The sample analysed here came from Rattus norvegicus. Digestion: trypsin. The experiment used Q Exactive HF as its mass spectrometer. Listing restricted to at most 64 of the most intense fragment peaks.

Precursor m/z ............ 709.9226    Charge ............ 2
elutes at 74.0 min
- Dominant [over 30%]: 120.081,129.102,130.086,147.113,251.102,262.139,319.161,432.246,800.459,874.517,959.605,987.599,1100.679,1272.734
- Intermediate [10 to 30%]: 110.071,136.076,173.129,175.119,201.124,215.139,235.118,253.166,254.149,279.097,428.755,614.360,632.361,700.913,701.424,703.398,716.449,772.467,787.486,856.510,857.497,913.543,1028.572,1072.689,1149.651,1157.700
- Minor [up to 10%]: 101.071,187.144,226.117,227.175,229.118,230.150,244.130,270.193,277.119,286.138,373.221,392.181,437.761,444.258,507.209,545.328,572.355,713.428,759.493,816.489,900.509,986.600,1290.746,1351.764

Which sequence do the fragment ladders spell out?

With m/z 709.9226 and charge 2+, the precursor has a neutral mass of 1417.831 Da.

With water plus a proton (19.018) as the starting point, the y ladder from the C-terminus reads:
y1 147.113: +128.095 = K
y2 262.139: +115.026 = D
y3 319.161: +57.022 = G
y4 432.246: +113.085 = L/I
y5 545.328: +113.082 = L/I
y6 632.361: +87.033 = S
y7 703.398: +71.037 = A
y8 816.489: +113.091 = L/I
y? 1149.651: +333.162 = perhaps F + W (order unknown)
Beyond the last y ion, up to the whole peptide (MH+): 269.19 = perhaps L/I + R (order unknown)

b ladder, read from the N-terminal end, beginning with a proton (1.007):
b2 270.193: +269.186 = perhaps L/I + R (order unknown)
b? 716.449: +446.256 = a gap that this step does not resolve
b? 787.486: +71.037 = A
b? 874.517: +87.031 = S
b? 987.599: +113.082 = L/I
b? 1100.679: +113.080 = L/I
b? 1157.700: +57.021 = G
b? 1272.734: +115.034 = D
From the last b ion to the whole peptide (MH+, less water): 128.09 = K

Partial sequence: [269.186 Da][333.162 Da]LASLLGDK. Read L as L or I.

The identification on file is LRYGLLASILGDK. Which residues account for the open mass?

- LR: calculated 269.185, observed 269.186
- YGL: calculated 333.169, observed 333.162
Whole peptide: calculated 1417.829 Da, measured 1417.831.

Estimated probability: 99%
Identified fragments: 129.102 is y1-H2O, 130.086 is y1-NH3, 136.076 is imm. Y, 147.113 is y1, 173.129 is SI-CO internal, 201.124 is SI internal, 227.175 is LL internal, 244.130 is y2-H2O, 253.166 is b2-NH3, 262.139 is y2, 270.193 is b2, 286.138 is LGD internal, 319.161 is y3, 428.755 is b8-H2O²⁺, 432.246 is y4, 437.761 is b8²⁺, 545.328 is y5, 632.361 is y6, 700.913 is parent-H2O²⁺, 703.398 is y7, 716.449 is b6, 759.493 is a7, 787.486 is b7, 816.489 is y8, 856.510 is b8-H2O, 857.497 is b8-NH3, 874.517 is b8, 959.605 is a9, 987.599 is b9, 1072.689 is a10, 1100.679 is b10, 1149.651 is y11, 1157.700 is b11, 1272.734 is b12
Probable co-eluting peptide: DYIDISVAVATPR, 2+, precursor 710.38. Ions: 175.119 is y1, 279.097 is b2, 373.221 is y3, 392.181 is b3, 444.258 is y4, 507.209 is b4, 614.360 is y6, 713.428 is y7, 800.459 is y8, 913.543 is y9, 1028.572 is y10